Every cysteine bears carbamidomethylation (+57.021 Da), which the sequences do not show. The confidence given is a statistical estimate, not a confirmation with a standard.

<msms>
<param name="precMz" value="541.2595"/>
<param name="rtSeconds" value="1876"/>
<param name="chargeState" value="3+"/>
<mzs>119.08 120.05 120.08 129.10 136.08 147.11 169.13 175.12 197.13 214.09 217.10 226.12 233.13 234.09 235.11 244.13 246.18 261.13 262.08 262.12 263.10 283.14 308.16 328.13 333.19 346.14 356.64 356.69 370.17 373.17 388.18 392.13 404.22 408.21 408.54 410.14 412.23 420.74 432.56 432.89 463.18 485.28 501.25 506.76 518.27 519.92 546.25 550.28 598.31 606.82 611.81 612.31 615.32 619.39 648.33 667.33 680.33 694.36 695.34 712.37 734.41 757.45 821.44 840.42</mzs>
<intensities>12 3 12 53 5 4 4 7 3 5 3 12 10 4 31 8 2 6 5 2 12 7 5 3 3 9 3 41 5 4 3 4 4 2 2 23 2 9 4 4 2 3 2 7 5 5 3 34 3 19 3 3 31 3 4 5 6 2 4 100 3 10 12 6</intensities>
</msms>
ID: DFM(ox)LSGDKPPNAASR (confident, 99%)
Molecular formula: C68H108N20O24S | Error: +0.0 ppm | Intensity explained: 68% | Bond coverage: 11 of 14 | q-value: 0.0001 | Source protein: linoleate 8R-lipoxygenase (ASPBRDRAFT_127895, A0A1L9UH05) | Neutral mass: 1620.757 Da | Stretches of unproven order: D1-F2, G6-D7, A13-S14
What each peak is: 175.12 = y1; 333.19 = y3; 404.22 = y4; 518.27 = y5; 615.32 = y6; 308.16 = y6^2+; 712.37 = y7; 356.69 = y7^2+; 420.74 = y8^2+; 506.76 = y10^2+; 550.28 = y11^2+; 606.82 = y12^2+; 680.33 = y13^2+; 263.10 = b2; 410.14 = b3; 694.36 = y7-H2O; 695.34 = y7-NH3; 598.31 = y12-NH3^2+; 648.33 = y13-CH4SO^2+; 346.14 = b3-CH4SO; 392.13 = b3-H2O; 546.25 = b5-CH4SO; 235.11 = a2; 519.92 = p-CH4SO^3+; 233.13 = int M(ox)L-CO; 244.13 = int DK; 261.13 = int M(ox)L; 283.14 = int PNA; 373.17 = int LSGD; 388.18 = int SGDK; 120.08 = Imm-F

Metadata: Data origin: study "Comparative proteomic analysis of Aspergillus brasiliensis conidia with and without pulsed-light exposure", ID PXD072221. The sample was obtained from Aspergillus brasiliensis CBS 101740. Sample details: strain: CBS 101740; material: conidia; treatment: untreated control; dose: 0 J/cm2. The digestion used trypsin. The experiment used Q Exactive HF as its mass spectrometer.